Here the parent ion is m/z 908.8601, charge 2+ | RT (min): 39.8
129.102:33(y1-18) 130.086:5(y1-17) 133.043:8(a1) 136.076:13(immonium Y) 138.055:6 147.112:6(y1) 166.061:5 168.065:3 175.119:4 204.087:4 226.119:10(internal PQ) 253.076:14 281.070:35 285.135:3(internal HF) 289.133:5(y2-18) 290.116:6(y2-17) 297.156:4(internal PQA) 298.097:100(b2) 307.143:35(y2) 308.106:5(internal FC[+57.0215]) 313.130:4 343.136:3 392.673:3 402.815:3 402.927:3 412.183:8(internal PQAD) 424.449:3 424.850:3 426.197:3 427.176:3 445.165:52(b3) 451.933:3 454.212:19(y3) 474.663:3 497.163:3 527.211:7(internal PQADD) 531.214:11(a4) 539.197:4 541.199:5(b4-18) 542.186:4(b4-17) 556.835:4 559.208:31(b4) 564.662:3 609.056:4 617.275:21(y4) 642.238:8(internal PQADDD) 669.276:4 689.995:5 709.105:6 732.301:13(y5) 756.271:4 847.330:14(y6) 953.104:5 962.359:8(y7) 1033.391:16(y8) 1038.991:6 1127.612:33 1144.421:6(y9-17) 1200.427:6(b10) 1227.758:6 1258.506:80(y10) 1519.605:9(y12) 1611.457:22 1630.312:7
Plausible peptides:
1) C[+57.0215]HFNPQADDDYFC[+57.0215]K, 0.99
Chemical formula: C78H105N21O26S2
Error: +4.1 ppm
Explained intensity: 71%
Bond coverage: 11 of 13
Neutral mass: 1815.706 Da

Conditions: Source organism: Schistosoma mansoni. Proteins were proteolysed with trypsin.